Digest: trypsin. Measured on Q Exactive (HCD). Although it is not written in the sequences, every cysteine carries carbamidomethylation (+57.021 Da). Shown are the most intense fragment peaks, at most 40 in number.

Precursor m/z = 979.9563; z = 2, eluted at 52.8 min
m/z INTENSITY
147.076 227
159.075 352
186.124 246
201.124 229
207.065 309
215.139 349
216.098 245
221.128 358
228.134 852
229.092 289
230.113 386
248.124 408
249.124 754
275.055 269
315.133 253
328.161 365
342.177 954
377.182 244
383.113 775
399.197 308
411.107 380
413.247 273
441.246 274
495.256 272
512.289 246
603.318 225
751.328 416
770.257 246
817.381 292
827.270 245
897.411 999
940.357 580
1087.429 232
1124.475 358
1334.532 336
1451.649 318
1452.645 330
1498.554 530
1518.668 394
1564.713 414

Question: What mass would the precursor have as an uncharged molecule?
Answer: (m/z − 1.00728) × 2 = 1957.898 Da.

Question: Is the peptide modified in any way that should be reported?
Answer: None.

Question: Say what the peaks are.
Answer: 147.076 is y2, 228.134 is b2, 230.113 is y3-H2O, 248.124 is y3, 328.161 is int(NNV), 342.177 is b3, 377.182 is y4-H2O, 399.197 is int(NNVA), 441.246 is b4, 495.256 is b5-NH3, 512.289 is b5, 751.328 is y15-NH3^2+, 1334.532 is y13, 1451.649 is b14, 1452.645 is b14 iso1, 1518.668 is y15, 1564.713 is b15

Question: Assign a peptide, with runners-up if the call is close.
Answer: INNVALGCGHDNEGLFTGA
Posterior probability: 0.99
Not ruled out: none

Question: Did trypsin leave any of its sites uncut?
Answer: Count: 0.